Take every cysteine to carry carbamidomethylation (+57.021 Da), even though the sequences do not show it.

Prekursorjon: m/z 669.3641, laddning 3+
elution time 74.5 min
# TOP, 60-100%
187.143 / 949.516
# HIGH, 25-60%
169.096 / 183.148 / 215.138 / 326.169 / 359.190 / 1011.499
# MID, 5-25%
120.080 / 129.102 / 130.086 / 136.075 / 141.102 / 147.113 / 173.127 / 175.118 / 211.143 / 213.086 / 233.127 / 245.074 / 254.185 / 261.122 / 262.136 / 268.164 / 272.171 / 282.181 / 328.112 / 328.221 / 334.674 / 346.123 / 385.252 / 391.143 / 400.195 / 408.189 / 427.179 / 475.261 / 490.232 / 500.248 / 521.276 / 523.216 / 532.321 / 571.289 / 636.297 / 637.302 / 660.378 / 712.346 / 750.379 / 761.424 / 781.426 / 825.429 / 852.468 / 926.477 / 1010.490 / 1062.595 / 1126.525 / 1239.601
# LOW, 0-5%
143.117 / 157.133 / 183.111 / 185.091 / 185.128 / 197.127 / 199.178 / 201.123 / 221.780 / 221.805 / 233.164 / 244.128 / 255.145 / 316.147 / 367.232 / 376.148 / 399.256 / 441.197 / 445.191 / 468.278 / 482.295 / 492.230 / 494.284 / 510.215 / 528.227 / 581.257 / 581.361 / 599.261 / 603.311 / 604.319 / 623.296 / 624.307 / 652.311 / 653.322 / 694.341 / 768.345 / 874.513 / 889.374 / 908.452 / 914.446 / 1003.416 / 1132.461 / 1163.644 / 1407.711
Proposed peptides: {"TLLATVDETIPALPASTHR": "firm, 99%"}
Modified residues: none; Chemical formula: C88H148N24O29; Precursor mass error: -6.9 ppm; Share of listed intensity explained: 40%; Bond coverage: 13 of 18; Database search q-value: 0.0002; Protein match: Focal adhesion kinase 1 (Ptk2, P34152); Location: 963-981; Species: Mus musculus; Neutral mass: 2005.070 Da
Marked peaks:
175.118 → y1
187.143 → a2
197.127 → b2-18
215.138 → b2
282.181 → int(IPA)
316.147 → int(TVD)
328.112 → int(DET-18)
328.221 → b3
334.674 → y6^2
346.123 → int(DET)
399.256 → b4
445.191 → int(TVDE)
475.261 → y9^2
482.295 → b5-18
500.248 → y4
571.289 → y5
581.361 → b6-18
781.426 → y7
825.429 → b8-18
852.468 → y8
926.477 → b9-18
949.516 → y9
1062.595 → y10
1163.644 → y11
1407.711 → y13

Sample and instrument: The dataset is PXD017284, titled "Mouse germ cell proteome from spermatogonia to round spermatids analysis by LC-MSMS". The sample originates from Mus musculus. Experimental condition: material: male germ cells; fraction: fraction 3. Protease for the digest: trypsin. Fragmentation was carried out by HCD, with Q Exactive HF as the instrument.